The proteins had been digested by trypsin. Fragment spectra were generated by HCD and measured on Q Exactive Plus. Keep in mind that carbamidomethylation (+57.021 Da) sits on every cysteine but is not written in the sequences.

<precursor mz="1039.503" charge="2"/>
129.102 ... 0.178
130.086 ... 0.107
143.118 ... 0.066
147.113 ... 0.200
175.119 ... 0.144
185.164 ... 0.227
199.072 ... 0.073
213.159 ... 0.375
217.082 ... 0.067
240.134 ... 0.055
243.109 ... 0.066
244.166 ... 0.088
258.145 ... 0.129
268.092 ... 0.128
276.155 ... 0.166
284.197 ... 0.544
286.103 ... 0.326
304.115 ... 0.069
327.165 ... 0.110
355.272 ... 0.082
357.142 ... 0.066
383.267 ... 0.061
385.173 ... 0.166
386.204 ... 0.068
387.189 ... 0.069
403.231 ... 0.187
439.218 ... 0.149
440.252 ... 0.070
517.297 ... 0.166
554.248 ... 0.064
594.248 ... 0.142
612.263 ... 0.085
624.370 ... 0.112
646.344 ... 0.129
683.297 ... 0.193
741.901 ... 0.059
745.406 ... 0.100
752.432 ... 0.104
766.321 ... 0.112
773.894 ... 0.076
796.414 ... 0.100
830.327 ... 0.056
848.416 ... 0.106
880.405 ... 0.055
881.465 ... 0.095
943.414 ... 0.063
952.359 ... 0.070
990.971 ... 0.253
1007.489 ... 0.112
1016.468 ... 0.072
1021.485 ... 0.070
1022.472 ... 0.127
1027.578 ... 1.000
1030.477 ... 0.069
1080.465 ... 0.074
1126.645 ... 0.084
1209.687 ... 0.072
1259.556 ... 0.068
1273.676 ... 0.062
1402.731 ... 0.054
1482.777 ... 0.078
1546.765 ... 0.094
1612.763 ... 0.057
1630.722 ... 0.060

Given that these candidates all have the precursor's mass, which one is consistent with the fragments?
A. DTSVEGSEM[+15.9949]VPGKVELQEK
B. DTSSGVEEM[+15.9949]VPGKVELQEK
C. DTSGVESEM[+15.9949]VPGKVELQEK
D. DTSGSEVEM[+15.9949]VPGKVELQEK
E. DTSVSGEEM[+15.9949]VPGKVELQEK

A

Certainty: near certain, 99%
Ion assignments:
129.102: y1-H2O
130.086: y1-NH3
147.113: y1
199.072: b2-H2O
217.082: b2
258.145: y2-H2O
276.155: y2
286.103: b3-H2O
304.115: b3
385.173: b4-H2O
386.204: y3-H2O
387.189: y3-NH3
517.297: y4
624.370: PGKVEL internal
646.344: y5
745.406: y6
773.894: y14++
952.359: b9
1027.578: y9
1030.477: precursor-H2O++
1126.645: y10
1209.687: y11-CH4SO
1273.676: y11
1402.731: y12
1482.777: y14-CH4SO
1546.765: y14